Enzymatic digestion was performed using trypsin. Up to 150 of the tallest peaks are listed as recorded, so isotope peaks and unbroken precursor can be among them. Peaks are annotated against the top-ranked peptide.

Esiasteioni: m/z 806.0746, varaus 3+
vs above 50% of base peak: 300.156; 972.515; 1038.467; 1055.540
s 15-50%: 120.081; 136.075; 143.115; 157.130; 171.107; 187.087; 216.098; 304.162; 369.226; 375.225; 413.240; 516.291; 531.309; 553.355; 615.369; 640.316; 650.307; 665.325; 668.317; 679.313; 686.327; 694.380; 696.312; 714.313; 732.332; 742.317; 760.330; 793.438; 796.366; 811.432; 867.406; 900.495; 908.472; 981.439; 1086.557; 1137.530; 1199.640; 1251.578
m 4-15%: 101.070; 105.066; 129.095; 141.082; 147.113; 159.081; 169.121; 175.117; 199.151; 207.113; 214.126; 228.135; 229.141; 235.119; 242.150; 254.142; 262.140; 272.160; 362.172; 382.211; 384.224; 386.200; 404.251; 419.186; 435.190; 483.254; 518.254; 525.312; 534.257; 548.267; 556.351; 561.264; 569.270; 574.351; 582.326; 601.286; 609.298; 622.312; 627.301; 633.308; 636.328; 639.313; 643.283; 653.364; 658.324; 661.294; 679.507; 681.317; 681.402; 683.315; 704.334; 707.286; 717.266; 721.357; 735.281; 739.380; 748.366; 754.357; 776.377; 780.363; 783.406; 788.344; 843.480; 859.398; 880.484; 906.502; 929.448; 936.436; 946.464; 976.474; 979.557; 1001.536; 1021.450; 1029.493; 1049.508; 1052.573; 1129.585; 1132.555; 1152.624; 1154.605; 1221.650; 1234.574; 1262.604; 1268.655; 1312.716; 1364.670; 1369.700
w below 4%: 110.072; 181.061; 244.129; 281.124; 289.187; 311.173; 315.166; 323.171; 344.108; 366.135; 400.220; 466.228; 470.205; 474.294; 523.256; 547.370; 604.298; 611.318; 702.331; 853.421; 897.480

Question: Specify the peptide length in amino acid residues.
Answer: 22 residues.

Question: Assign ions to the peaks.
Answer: 175.117 = y1 +R, 304.162 = y2 +E, 419.186 = y3 +D, 518.254 = y4 +V, 665.325 = y5 +F, 796.366 = y6 +M, 867.406 = y7 +A, 981.439 = y8 +N, 1038.467 = y9 +G, 1137.530 = y10 +V, 569.270 = y10²⁺, 1251.578 = y11 +N, 1364.670 = y12 +L, 272.160 = b3 +ALS, 400.220 = b4 +Q, 811.432 = b8, 1052.573 = b10 +LQ, 1021.450 = y9-NH3, 382.211 = b4-H2O, 681.317 = b7-NH3, 906.502 = b9-H2O, 315.166 = internal SNL, 362.172 = internal FVD, 384.224 = internal LNVG, 653.364 = internal PSNLLQ, 101.070 = Imm-Q, 120.081 = Imm-F

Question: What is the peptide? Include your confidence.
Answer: ALSQPSNLLQLNVGNAMFVDER
Estimated confidence: 90%

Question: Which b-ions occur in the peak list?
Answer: b3, b4, b8 and b10.

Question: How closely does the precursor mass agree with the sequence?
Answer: We calculate m/z 806.0812, so the error is -8.1 ppm.

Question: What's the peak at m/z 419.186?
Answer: m/z 419.186 = y3; the last 3 residues (DER), charge 1+.